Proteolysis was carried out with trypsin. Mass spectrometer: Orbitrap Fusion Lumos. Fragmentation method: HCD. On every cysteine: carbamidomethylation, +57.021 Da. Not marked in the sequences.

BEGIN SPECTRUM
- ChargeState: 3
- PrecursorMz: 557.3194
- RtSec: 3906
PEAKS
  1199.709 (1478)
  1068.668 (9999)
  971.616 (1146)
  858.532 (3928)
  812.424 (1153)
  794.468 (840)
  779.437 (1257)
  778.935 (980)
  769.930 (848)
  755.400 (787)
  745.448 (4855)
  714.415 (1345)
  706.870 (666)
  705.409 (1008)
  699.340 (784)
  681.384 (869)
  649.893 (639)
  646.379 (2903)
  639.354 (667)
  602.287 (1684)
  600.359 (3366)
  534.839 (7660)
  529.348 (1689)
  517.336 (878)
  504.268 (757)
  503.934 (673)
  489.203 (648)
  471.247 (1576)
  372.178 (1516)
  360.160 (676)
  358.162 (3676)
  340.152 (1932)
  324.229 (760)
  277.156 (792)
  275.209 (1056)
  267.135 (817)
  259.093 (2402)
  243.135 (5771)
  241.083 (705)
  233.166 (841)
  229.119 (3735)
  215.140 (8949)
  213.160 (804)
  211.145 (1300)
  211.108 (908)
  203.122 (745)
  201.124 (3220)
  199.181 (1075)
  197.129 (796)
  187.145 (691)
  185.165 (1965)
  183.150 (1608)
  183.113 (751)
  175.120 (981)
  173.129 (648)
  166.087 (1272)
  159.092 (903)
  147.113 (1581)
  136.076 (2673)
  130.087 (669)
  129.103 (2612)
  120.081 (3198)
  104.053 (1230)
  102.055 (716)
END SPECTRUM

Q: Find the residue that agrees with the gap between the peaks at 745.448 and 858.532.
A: A residue mass of 113.084, that of leucine or isoleucine (L/I), matches the observed gap of 113.084.

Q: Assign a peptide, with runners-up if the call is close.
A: IEEVMPLLVEEIKK
Posterior probability: 99%

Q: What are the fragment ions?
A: 147.113 y1, 275.209 y2, 517.336 y4, 646.379 y5, 745.448 y6, 858.532 y7, 971.616 y8, 1068.668 y9, 534.839 y9++, 1199.709 y10, 600.359 y10++, 649.893 y11++, 714.415 y12++, 778.935 y13++, 243.135 b2, 372.178 b3, 471.247 b4, 602.287 b5, 699.340 b6, 812.424 b7, 129.103 y1-H2O, 130.087 y1-NH3, 705.409 y12-H2O++, 769.930 y13-H2O++, 215.140 a2, 183.150 int PL-CO, 185.165 int LV-CO, 201.124 int EV-CO, 211.108 int EV-H2O, 211.145 int PL, 213.160 int LV, 229.119 int EV, 241.083 int EE-H2O, 259.093 int EE, 324.229 int PLL, 340.152 int EEV-H2O, 358.162 int EEV, 360.160 int EVM, 489.203 int EEVM, 681.384 int PLLVEE, 102.055 E immonium, 104.053 M immonium, 779.437 y13++ 13C